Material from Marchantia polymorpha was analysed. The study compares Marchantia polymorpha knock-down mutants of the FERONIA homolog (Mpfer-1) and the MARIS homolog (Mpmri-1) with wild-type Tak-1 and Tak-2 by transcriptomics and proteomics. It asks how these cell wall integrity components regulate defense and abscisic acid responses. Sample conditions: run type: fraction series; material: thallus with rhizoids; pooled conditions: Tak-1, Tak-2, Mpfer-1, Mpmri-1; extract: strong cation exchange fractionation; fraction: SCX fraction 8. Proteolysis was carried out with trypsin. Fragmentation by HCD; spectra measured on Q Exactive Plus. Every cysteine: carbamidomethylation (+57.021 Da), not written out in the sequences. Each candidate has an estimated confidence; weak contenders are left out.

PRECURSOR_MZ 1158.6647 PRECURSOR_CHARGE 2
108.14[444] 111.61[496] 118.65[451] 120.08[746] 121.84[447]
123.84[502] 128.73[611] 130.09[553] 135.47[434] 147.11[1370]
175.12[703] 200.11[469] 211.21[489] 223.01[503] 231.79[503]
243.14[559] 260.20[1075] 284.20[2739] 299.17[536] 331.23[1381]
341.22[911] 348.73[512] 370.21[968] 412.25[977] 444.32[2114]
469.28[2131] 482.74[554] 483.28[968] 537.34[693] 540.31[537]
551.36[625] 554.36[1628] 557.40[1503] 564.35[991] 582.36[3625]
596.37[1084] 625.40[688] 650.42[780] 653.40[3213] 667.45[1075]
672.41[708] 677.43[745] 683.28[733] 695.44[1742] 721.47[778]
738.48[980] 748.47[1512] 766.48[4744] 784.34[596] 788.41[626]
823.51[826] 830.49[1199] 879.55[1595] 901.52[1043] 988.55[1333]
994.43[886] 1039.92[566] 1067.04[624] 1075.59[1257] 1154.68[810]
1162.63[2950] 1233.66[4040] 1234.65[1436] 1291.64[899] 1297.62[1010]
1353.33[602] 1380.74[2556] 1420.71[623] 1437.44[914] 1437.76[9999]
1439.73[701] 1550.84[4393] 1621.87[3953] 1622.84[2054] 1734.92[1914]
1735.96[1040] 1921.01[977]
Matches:
1. LGLLGGALALGFASSSATGDILAIK: 99%
Theoretical neutral mass: 2315.3100 Da
Precursor mass error: +2.1 ppm
Share of listed intensity explained: 62%
Backbone bonds with an ion: 17 of 24
Protein match: Photosystem I reaction center subunit VI, chloroplastic (AXG93_1838s1400, A0A176WF41)
Residues: 103-127
Protein's organism: Marchantia polymorpha
Order not shown by the fragments: L1-L3, L4-A7, T18-D20
Peaks accounted for: {"y1": 147.11, "y2": 260.20, "y3": 331.23, "y4": 444.32, "y5": 557.40, "y8": 830.49, "y9": 901.52, "y10": 988.55, "y11": 1075.59, "y12": 1162.63, "y13": 1233.66, "y14": 1380.74, "y15": 1437.76, "y16": 1550.84, "y17": 1621.87, "b3": 284.20, "b7": 582.36, "b8": 695.44, "b9": 766.48, "b13": 1154.68, "y1-NH3": 130.09, "y15-NH3": 1420.71, "b7-H2O": 564.35, "b8-H2O": 677.43, "b9-H2O": 748.47, "a7": 554.36, "a8": 667.45, "a9": 738.48, "internal LGGA": 299.17, "internal GLLG": 341.22, "imm. F": 120.08}